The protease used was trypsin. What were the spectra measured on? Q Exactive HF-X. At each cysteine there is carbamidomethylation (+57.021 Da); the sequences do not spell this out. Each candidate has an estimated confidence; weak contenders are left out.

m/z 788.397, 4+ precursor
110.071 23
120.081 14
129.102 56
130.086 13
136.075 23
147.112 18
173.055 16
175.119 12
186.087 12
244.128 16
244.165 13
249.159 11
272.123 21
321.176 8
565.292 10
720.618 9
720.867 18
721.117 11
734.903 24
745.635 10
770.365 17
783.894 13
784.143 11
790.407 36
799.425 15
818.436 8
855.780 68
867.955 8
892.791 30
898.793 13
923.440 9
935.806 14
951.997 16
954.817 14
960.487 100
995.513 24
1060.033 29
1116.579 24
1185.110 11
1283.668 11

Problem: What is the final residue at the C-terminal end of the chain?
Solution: That is arginine (R).

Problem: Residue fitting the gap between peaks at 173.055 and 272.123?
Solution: Observed 99.068, residue mass 99.068, matched to valine (V).

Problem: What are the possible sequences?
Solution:
1) DGVGQEPVHLESPAHEHRFPLGPVTSTTR - 0.99

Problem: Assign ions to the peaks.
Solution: 175.12 = y1, 565.29 = y5, 818.44 = y8, 734.90 = y13++, 799.43 = y14++, 867.96 = y15++, 952.00 = y17++, 995.51 = y18++, 1060.03 = y19++, 1116.58 = y20++, 1185.11 = y21++, 790.41 = y21+++, 855.78 = y23+++, 898.79 = y24+++, 960.49 = y26+++, 720.62 = y26++++, 173.06 = b2, 272.12 = b3, 244.13 = a3, 783.89 = p-H2O++++, 784.14 = p-NH3++++, 186.09 = int GQ, 110.07 = imm. H, 120.08 = imm. F, 720.87 = y26++++ isotope, 721.12 = y26++++ 2nd isotope